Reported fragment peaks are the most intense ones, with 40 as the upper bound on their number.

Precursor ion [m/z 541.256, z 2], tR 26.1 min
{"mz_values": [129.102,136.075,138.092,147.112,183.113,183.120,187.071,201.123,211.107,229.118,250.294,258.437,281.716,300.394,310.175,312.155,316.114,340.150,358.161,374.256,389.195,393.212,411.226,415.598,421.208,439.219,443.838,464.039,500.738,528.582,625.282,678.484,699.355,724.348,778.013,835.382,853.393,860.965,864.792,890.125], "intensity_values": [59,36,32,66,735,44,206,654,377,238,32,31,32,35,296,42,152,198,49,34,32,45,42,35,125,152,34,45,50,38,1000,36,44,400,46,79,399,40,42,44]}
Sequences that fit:
1) EVEVGEEYK, 99%
PTMs: none; Calculated monoisotopic mass: 1080.4975 Da; Explained intensity: 74%; Bonds covered: 6 of 8; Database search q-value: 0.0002; Measured neutral mass: 1080.497 Da; Order taken from the database: E1-V2, G5-E6
Labelled peaks:
147.112,y1
310.175,y2
439.219,y3
625.282,y5
724.348,y6
853.393,y7
229.118,b2
358.161,b3
129.102,y1-H2O
421.208,y3-H2O
835.382,y7-H2O
211.107,b2-H2O
340.150,b3-H2O
201.123,a2
187.071,int(GE)
316.114,int(GEE)
136.075,imm Y

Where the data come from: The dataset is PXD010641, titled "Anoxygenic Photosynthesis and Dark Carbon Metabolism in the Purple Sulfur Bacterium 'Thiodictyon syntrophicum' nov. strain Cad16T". The sample material stems from Candidatus Thiodictyon syntrophicum str. Cad16. Conditions of this sample: strain: Cad16T; genome: GCA_002813775.1; material: cells from in situ dialysis bag culture; medium: autotrophic Pfennig's medium II; setting: Lake Cadagno chemocline, in situ. Proteolytic enzyme: trypsin. Spectra were acquired by HCD fragmentation; the instrument was Q Exactive.